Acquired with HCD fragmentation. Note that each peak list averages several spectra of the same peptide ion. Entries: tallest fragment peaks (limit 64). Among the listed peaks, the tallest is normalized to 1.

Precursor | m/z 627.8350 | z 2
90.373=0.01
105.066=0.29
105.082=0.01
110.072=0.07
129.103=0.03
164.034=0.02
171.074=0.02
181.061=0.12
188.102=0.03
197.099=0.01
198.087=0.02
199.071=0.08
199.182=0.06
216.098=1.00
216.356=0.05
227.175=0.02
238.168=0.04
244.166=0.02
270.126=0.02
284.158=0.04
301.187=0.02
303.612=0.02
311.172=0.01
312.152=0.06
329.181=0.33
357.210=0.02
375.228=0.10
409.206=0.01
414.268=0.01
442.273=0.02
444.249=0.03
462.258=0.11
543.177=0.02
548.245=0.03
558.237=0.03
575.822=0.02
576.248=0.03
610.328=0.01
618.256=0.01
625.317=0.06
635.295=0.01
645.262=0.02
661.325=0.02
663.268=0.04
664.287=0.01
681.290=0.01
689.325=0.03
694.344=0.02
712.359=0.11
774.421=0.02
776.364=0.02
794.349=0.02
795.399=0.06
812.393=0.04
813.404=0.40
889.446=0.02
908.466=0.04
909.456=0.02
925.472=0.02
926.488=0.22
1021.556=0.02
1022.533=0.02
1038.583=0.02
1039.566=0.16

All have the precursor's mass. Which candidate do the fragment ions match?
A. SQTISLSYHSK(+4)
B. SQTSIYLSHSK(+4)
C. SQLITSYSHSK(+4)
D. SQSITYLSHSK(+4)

C

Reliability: 0.99
Peak labels:
| m/z | ion |
|---|---|
| 216.10 | b2+ |
| 813.40 | y7+ |
| 329.18 | b3+ |
| 926.49 | y8+ |
| 1039.57 | y9+ |
| 462.26 | y4+ |
| 712.36 | y6+ |
| 375.23 | y3+ |
| 199.07 | b2-NH3+ |
| 110.07 | imm(H) |
| 199.18 | int(LI-CO) |
| 795.40 | y7-H2O+ |
| 625.32 | y5+ |
| 312.15 | b3-NH3+ |
| 908.47 | y8-H2O+ |
| 238.17 | y2+ |
| 188.10 | a2+ |
| 444.25 | y4-H2O+ |
| 227.18 | int(LI) |
| 776.36 | b7-NH3+ |
| 1021.56 | y9-H2O+ |
| 909.46 | y8-NH3+ |
| 357.21 | y3-H2O+ |
| 442.27 | b4+ |
| 694.34 | y6-H2O+ |
| 198.09 | b2-H2O+ |
| 301.19 | a3+ |
| 1022.53 | y9-NH3+ |
| 311.17 | b3-H2O+ |
| 414.27 | a4+ |